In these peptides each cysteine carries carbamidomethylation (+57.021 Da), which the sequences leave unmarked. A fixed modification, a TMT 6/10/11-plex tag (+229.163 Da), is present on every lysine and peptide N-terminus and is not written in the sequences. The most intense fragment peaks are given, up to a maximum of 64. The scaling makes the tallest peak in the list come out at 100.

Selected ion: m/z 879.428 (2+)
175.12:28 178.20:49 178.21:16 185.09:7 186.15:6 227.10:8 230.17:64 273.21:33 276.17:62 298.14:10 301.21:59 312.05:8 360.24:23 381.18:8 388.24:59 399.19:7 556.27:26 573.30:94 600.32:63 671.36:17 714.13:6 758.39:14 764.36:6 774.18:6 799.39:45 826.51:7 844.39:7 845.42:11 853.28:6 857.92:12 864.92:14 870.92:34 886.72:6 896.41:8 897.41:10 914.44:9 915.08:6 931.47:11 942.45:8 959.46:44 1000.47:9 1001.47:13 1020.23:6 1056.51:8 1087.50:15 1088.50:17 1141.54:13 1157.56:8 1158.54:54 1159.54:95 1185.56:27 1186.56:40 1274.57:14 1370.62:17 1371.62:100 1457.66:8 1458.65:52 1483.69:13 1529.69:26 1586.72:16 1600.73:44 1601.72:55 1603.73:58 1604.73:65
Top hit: ASPDASSNPEPAETR (99%)
Modifications: only the fixed ones
Elemental formula: C69[13C]4H117N20[15N]O29
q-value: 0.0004
Neutral mass: 1756.841 Da
Residues whose order the peaks leave open: P3-D4, P11-E13
Fragment matches: 175.12 y1, 276.17 y2, 573.30 y5, 799.39 y7, 1000.47 y9, 1087.50 y10, 1158.54 y11, 1370.62 y13, 1457.66 y14, 301.21 b1, 388.24 b2, 600.32 b4, 671.36 b5, 758.39 b6, 845.42 b7, 959.46 b8, 1056.51 b9, 1185.56 b10, 556.27 y5-NH3, 896.41 y8-NH3, 273.21 a1, 360.24 a2, 931.47 a8, 1157.56 a10, 870.92 precursor-NH3²⁺, 185.09 int(SP), 227.10 int(PE), 298.14 int(EPA), 399.19 int(PAET), 230.17 cleaved tag, 1088.50 y10 13C, 1186.56 b10 13C

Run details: Sample source (organism): Mus musculus. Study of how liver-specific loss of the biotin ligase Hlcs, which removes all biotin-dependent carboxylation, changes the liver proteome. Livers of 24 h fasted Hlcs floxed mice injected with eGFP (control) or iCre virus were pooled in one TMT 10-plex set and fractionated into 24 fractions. Experimental condition: run type: fraction series; material: liver; genotype: Hlcs floxed; time: 24 h fasted; tmt mix: eGFP-injected control and iCre-injected Hlcs liver knockout; fraction: 19. Enzymatic digestion was performed using trypsin. Peptides were fragmented with HCD and the spectra were recorded on Orbitrap Fusion Lumos.